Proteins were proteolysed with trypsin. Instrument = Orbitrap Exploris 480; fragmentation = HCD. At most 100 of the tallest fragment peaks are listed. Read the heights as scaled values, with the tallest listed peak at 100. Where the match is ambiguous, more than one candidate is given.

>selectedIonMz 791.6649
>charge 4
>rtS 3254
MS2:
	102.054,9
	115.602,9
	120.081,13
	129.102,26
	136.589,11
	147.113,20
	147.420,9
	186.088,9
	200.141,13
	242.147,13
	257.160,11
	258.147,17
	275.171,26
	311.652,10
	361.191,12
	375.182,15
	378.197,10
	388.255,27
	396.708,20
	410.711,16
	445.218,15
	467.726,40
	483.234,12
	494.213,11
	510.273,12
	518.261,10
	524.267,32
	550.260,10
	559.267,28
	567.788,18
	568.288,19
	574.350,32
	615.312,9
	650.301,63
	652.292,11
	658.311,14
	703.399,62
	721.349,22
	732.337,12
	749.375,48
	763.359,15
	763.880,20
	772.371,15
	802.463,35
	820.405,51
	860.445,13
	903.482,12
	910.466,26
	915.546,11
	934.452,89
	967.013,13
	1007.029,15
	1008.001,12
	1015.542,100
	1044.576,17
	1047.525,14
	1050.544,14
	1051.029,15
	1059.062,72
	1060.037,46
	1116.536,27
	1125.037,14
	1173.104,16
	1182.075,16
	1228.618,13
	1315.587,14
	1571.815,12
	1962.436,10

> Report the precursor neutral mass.
3162.630 Da [(m/z − 1.00728) × 4].

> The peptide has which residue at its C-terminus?
K (lysine).

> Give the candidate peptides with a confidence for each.
#1 NNHQGVVANISPITFHNFEELVESVIQK, 99%

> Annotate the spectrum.
| m/z | ion |
|---|---|
| 102.054 | immonium E |
| 120.081 | immonium F |
| 129.102 | y1-H2O+ |
| 147.113 | y1+ |
| 186.088 | int(QG) |
| 257.160 | y2-H2O+ |
| 258.147 | y2-NH3+ |
| 275.171 | y2+ |
| 375.182 | b7++ |
| 388.255 | y3+ |
| 410.711 | b8++ |
| 467.726 | b9++ |
| 494.213 | b4+ |
| 524.267 | b10++ |
| 559.267 | b11-NH3++ |
| 567.788 | b11++ |
| 568.288 | b11++ 13C |
| 574.350 | y5+ |
| 615.312 | b17+++ |
| 650.301 | b6+ |
| 703.399 | y6+ |
| 732.337 | b7-NH3+ |
| 749.375 | b7+ |
| 802.463 | y7+ |
| 820.405 | b8+ |
| 910.466 | y15++ |
| 915.546 | y8+ |
| 934.452 | b9+ |
| 967.013 | y16++ |
| 1007.029 | y17-NH3++ |
| 1015.542 | y17++ |
| 1044.576 | y9+ |
| 1047.525 | b10+ |
| 1050.544 | y18-NH3++ |
| 1059.062 | y18++ |
| 1116.536 | b11-H2O+ |
| 1125.037 | b20++ |
| 1571.815 | y13+ |

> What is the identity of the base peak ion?
The ion y17++ accounts for m/z 1015.542: the last 17 residues (PITFHNFEELVESVIQK), charge 2+.

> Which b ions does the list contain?
b4, b6, b7, b8, b9, b10, b11, b17 and b20.

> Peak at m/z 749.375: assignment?
The ion b7+ accounts for m/z 749.375: the first 7 residues (NNHQGVV), charge 1+.